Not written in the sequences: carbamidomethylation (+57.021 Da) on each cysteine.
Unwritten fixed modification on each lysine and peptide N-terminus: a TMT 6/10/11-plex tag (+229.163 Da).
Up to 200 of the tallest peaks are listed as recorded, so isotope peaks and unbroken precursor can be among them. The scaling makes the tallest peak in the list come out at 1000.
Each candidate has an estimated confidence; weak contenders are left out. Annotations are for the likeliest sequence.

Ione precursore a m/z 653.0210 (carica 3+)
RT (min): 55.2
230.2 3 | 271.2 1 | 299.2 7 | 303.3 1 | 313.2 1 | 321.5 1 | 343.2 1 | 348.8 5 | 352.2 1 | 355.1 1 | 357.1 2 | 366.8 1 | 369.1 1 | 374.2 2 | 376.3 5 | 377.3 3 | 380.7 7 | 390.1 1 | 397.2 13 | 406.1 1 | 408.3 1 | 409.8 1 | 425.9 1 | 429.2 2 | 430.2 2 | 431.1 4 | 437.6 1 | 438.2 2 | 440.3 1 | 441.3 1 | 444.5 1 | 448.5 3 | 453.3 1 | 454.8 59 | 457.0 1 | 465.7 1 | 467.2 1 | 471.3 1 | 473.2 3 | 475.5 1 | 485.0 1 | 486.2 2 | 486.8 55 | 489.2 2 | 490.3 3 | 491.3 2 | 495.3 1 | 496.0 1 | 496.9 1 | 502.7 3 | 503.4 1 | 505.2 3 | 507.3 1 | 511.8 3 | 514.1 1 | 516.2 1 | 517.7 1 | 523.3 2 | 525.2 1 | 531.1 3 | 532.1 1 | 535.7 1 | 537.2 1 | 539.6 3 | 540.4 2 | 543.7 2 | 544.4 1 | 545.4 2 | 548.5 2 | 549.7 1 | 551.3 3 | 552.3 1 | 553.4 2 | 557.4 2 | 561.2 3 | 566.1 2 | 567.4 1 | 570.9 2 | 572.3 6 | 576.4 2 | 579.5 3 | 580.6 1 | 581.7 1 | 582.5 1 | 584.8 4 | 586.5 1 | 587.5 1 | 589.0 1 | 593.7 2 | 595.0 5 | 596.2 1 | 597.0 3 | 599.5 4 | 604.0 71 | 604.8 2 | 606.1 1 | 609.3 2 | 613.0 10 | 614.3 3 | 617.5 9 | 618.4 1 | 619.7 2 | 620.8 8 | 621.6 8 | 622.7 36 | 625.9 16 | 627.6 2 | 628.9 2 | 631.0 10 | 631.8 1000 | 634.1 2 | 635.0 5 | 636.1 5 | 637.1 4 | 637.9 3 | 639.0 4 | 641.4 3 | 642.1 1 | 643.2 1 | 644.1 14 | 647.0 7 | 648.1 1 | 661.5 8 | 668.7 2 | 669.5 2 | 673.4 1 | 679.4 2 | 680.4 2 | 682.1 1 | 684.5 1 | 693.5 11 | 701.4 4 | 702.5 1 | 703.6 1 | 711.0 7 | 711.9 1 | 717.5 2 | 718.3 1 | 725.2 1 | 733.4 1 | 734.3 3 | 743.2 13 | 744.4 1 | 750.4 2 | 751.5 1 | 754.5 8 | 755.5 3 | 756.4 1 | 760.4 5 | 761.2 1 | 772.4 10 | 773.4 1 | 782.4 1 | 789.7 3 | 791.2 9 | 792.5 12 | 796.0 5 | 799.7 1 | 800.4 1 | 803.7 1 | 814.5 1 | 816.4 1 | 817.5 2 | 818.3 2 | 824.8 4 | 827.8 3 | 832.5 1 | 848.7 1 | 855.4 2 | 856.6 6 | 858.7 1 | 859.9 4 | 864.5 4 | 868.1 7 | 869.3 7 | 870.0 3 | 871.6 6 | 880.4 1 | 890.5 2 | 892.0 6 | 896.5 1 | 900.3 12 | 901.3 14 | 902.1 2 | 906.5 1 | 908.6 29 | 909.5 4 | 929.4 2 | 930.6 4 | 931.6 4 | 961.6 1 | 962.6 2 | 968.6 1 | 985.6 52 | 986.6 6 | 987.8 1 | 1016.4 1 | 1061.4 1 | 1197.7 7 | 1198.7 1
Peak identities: b7²⁺ 486.8, y10 985.6, y10 iso1 986.6
Best candidate: M[Oxidation]AGVRPDNVAEVVAGAR 0.90
Protein's organism: Homo sapiens
Order not shown by the fragments: M1-D7, N8-R17

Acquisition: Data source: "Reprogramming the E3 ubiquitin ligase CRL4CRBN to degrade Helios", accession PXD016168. The analysed material came from Homo sapiens. The peptides come from proteins digested with trypsin. Tandem mass spectra were obtained on Orbitrap Fusion Lumos by means of CID fragmentation. Fragment m/z values are accurate only to about 0.5.